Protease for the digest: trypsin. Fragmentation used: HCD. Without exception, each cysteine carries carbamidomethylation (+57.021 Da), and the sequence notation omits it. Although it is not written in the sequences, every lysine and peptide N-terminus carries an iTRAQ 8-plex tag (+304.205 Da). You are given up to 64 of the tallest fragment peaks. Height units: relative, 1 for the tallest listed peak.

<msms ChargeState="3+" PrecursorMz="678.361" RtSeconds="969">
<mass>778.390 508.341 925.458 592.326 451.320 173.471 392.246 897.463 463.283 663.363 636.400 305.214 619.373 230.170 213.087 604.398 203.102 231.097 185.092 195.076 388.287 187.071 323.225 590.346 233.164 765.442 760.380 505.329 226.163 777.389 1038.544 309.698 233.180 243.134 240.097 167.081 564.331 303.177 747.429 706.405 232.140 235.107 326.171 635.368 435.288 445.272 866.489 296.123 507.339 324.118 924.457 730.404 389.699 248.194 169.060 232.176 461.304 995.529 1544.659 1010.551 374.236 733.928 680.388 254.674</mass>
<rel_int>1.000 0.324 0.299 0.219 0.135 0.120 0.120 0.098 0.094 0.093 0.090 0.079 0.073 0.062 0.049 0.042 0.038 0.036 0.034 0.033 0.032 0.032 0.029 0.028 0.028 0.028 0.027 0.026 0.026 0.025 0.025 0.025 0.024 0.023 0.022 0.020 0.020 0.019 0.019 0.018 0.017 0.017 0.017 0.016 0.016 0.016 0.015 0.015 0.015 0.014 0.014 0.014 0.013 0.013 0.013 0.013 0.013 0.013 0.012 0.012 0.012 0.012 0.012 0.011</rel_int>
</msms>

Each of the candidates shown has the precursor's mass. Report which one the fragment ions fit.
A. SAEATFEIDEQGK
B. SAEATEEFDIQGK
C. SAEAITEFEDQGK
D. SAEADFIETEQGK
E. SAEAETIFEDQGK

Option D: SAEADFIETEQGK. Per candidate, the matched b and y ions number 10 for A, 9 for B, 9 for C, 15 for D and 9 for E.

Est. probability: 99%
Fragment assignments: {"b5": 778.390, "y2": 508.341, "b6": 925.458, "b3": 592.326, "y1": 451.320, "b1": 392.246, "a6": 897.463, "b2": 463.283, "b4": 663.363, "y3": 636.400, "tag ion": 305.214, "y3-NH3": 619.373, "internal-ET-H2O": 213.087, "internal-ET-CO": 203.102, "internal-ET": 231.097, "internal-AD": 187.071, "y4": 765.442, "b5-H2O": 760.380, "y1++": 226.163, "y11-NH3++": 777.389, "b7": 1038.544, "internal-IE": 243.134, "a3": 564.331, "y4-H2O": 747.429, "a4": 635.368, "a2": 435.288, "b2-H2O": 445.272, "y5": 866.489, "y6": 995.529, "a7": 1010.551, "y2++": 254.674}